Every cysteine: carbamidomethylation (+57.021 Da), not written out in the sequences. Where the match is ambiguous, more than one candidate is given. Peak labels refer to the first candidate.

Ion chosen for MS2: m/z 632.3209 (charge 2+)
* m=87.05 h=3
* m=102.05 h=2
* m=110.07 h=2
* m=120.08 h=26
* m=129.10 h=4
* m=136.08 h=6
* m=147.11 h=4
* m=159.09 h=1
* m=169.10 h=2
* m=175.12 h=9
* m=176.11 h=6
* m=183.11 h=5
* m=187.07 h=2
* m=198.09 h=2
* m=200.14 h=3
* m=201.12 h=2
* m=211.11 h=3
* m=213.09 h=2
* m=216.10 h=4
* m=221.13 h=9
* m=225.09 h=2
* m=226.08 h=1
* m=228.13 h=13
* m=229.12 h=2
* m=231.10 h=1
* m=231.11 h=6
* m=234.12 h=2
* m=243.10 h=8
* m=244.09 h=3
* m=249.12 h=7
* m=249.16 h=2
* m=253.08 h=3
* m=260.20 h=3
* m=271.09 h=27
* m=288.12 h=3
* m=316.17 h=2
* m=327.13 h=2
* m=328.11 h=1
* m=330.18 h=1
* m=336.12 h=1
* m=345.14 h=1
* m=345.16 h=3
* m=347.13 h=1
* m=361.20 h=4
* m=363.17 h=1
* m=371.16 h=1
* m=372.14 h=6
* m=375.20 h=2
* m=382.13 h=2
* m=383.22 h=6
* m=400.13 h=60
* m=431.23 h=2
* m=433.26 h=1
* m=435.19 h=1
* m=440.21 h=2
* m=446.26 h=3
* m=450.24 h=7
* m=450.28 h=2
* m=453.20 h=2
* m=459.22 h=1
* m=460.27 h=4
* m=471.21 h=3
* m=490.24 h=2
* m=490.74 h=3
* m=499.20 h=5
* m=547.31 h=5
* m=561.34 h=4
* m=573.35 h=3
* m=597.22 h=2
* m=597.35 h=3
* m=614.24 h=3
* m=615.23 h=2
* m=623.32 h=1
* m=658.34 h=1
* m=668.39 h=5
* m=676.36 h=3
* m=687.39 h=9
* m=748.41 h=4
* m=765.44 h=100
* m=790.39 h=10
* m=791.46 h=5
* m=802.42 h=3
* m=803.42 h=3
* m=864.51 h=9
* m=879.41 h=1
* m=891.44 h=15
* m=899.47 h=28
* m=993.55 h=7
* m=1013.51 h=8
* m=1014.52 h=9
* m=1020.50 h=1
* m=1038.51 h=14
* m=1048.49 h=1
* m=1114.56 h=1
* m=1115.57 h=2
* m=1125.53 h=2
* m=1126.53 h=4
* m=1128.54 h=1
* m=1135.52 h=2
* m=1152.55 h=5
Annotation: y1 +R (175.12) | y3 +FK (450.28) | y4 +F (597.35) | y5 +A (668.39) | y6 +P (765.44) | y6^2 (383.22) | y7 +V (864.51) | y8 +E (993.55) | b2 +[Delta:H(2)C(2)]-ED (271.09) | b3 +E (400.13) | b4 +V (499.20) | y3-NH3 (433.26) | y6-NH3 (748.41) | b2-H2O (253.08) | b3-H2O (382.13) | a2 (243.10) | a3 (372.14) | a4 (471.21) | p-H2O^2 (623.32) | PA internal (169.10) | EV-CO internal (201.12) | EV-H2O internal (211.11) | EV internal (229.12) | PAF internal (316.17) | immonium E (102.05) | immonium F (120.08)
Candidates, best first:
1) [Delta:H(2)C(2)]-EDEVPAFFKR: 0.85
PTMs: an acetaldehyde adduct on the N-terminus; Precursor error: -1.8 ppm; Matched intensity: 51%; Cleavages seen: 7 of 9; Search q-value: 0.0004; Residues whose order the peaks leave open: E1-D2, F8-K9

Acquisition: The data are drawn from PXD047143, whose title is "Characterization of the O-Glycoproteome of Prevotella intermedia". Source organism: Prevotella intermedia ATCC 25611 = DSM 20706. Experimental condition: strain: ATCC 25611. Protease used: trypsin. Data were collected on Orbitrap Fusion Lumos.